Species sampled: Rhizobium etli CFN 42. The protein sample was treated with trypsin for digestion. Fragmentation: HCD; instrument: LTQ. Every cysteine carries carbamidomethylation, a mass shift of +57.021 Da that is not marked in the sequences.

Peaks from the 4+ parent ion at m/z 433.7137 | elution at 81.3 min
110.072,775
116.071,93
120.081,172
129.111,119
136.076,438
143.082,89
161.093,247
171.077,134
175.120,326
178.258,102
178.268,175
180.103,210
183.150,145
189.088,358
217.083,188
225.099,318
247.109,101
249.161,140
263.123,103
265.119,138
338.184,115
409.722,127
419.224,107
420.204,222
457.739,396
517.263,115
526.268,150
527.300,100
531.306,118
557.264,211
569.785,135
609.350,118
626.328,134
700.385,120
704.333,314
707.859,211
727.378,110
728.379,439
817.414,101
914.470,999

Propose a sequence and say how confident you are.
TSEYLSHPIFHMNR [high, 99%]

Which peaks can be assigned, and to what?
110.072 immonium H | 120.081 immonium F | 136.076 immonium Y | 161.093 a(2) | 171.077 b(2)-H2O | 175.120 y(1) | 189.088 b(2) | 217.083 internal SE | 225.099 internal SH | 338.184 internal LSH | 420.204 y(3) | 457.739 y(7)++ | 526.268 y(8)++ | 557.264 y(4) | 569.785 y(9)++ | 626.328 y(10)++ | 704.333 y(5) | 707.859 y(11)++ | 817.414 y(6) | 914.470 y(7)

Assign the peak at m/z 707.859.
At m/z 707.859 the ion is y(11)++, which denotes the last 11 residues (YLSHPIFHMNR), charge 2+.

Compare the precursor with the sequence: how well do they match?
m/z calculated: 433.7122. Resulting error: +3.4 ppm.

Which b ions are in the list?
b2.